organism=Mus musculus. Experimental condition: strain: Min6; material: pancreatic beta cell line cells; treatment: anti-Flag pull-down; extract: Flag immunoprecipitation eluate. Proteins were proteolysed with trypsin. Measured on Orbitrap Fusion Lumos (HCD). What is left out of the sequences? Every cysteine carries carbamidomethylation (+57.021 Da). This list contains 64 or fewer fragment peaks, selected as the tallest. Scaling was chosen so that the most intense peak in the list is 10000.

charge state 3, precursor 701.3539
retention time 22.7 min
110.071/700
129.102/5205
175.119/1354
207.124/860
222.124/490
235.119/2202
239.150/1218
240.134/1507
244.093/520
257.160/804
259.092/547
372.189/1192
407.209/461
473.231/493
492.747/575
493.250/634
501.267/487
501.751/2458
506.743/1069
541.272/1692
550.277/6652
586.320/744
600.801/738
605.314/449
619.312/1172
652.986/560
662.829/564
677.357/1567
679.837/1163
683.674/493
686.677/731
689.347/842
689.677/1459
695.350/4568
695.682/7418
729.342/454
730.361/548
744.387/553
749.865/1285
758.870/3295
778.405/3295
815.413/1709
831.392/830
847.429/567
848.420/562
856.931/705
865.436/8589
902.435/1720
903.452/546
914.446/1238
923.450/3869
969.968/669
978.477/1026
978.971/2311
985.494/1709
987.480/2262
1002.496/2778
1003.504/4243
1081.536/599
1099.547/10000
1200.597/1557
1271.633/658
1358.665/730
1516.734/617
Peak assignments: 175.119 y1, 677.357 y6, 778.405 y7, 865.436 y8, 1002.496 y9, 501.751 y9^2, 1099.547 y10, 550.277 y10^2, 1200.597 y11, 600.801 y11^2, 1271.633 y12, 1358.665 y13, 679.837 y13^2, 730.361 y14^2, 1516.734 y15, 758.870 y15^2, 815.413 y16^2, 923.450 y18^2, 987.480 y19^2, 257.160 b2, 372.189 b3, 473.231 b4, 586.320 b5, 744.387 b7, 1003.504 b10, 619.312 b12^2, 662.829 b13^2, 847.429 y8-H2O, 492.747 y9-H2O^2, 1081.536 y10-H2O, 541.272 y10-H2O^2, 749.865 y15-H2O^2, 856.931 y17-H2O^2, 914.446 y18-H2O^2, 978.477 y19-H2O^2, 978.971 y19-NH3^2, 239.150 b2-H2O, 240.134 b2-NH3, 407.209 b8-H2O^2, 985.494 b10-H2O, 493.250 b10-H2O^2, 695.350 prec-H2O^3, 695.682 prec-NH3^3, 207.124 internal-PH-CO, 235.119 internal-PH, 244.093 internal-QD, 110.071 imm H
Leading candidate: KQDTLGTSATPHSTSNSTIR [firm, 99%]
Modified residues: none | Precursor error: -0.0 ppm | Share of listed intensity explained: 85% | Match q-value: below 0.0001 | Protein match: Spindle assembly abnormal protein 6 homolog (Sass6, Q80UK7) | Precursor neutral mass: 2101.040 Da